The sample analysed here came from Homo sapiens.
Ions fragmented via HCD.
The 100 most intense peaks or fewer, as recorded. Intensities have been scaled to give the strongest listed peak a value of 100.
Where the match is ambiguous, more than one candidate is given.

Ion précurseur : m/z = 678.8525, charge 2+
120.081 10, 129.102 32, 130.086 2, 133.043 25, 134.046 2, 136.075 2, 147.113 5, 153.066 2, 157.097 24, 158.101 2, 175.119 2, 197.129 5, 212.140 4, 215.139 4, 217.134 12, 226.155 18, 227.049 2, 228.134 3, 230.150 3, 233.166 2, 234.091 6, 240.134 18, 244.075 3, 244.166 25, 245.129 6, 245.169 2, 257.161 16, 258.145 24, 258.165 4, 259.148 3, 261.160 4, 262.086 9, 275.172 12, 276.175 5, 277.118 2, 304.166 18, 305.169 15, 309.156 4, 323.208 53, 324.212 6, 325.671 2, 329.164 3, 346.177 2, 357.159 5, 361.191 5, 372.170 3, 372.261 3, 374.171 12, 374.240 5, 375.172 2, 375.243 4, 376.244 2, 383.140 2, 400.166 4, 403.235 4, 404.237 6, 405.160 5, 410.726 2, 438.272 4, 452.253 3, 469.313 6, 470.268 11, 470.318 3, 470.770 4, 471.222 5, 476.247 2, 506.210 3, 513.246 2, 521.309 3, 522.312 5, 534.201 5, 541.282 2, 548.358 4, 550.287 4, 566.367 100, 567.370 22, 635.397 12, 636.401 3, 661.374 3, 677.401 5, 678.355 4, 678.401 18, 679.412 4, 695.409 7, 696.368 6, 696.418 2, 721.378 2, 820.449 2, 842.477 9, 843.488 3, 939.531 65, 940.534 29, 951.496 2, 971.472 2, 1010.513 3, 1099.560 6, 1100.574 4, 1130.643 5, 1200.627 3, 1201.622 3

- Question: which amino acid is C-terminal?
  Residue: lysine (K).

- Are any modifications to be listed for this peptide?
  The answer is yes: carbamylation on the N-terminus and carbamidomethylation on C3.

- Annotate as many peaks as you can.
  147.113 y1 +K
244.166 y2 +P
372.261 y3 +K
469.313 y4 +P
566.367 y5 +P
695.409 y6 +E
842.477 y7 +F
939.531 y8 +P
470.268 y8^2
1099.560 y9 +C(cam)
550.287 y9^2
157.097 b1 +(carb)-L
258.145 b2 +T
130.086 y1-NH3
226.155 y2-H2O
275.172 y5-NH3^2
541.282 y9-H2O^2
240.134 b2-H2O
400.166 b3-H2O
129.102 a1
230.150 a2
217.134 internal PF-CO
234.091 internal TC(cam)-CO
244.075 internal TC(cam)-H2O
245.129 internal PF
262.086 internal TC(cam)
277.118 internal FE
323.208 internal PPK
374.171 internal PFE
405.160 internal C(cam)PF
452.253 internal EPPK
471.222 internal PFEP
506.210 internal TC(cam)PF
534.201 internal C(cam)PFE
696.368 internal PFEPPK
120.081 Imm-F
133.043 Imm-C(cam)
134.046 Imm-C(cam) isotope
158.101 b1 isotope
245.169 y2 isotope
259.148 b2 isotope
324.212 internal PPK isotope
375.172 internal PFE isotope
470.318 y4 isotope
470.770 y8^2 isotope
567.370 y5 isotope
696.418 y6 isotope
843.488 y7 isotope
940.534 y8 isotope

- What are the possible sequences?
  (carb)-LTC(cam)PFEPPKPK
Confidence: 99%

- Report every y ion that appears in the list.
  y1, y2, y3, y4, y5, y6, y7, y8 and y9.

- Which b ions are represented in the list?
  b1 and b2.

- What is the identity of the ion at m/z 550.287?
  That's y9^2 at m/z 550.287, in other words the last 9 residues (CPFEPPKPK), charge 2+.